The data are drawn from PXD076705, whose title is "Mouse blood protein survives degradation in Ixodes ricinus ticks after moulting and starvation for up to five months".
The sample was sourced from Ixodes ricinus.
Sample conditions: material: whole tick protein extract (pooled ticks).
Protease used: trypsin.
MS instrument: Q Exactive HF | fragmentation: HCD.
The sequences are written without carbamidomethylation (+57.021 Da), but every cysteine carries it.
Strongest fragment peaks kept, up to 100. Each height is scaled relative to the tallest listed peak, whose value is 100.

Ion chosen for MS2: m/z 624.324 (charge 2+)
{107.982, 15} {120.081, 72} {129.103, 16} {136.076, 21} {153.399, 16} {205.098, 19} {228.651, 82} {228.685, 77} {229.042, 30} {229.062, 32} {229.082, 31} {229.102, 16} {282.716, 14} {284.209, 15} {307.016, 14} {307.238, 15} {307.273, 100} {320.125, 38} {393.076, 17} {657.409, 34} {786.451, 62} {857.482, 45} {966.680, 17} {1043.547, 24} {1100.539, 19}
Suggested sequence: FGDAAEQLAAVR
Match confidence: 90%
Competing matches: -
Modified residues: none
Formula: C54H86N16O18
Monoisotopic mass: 1246.6306 Da
Matched intensity: 35%
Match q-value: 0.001
Precursor neutral mass: 1246.633 Da
Stretches of unproven order: F1-G2, Q7-R12
Annotated peaks: imm F at 120.08 | y7 at 786.45 | y8 at 857.48 | b3 at 320.13 | y6 at 657.41 | y10 at 1043.55 | b2 at 205.10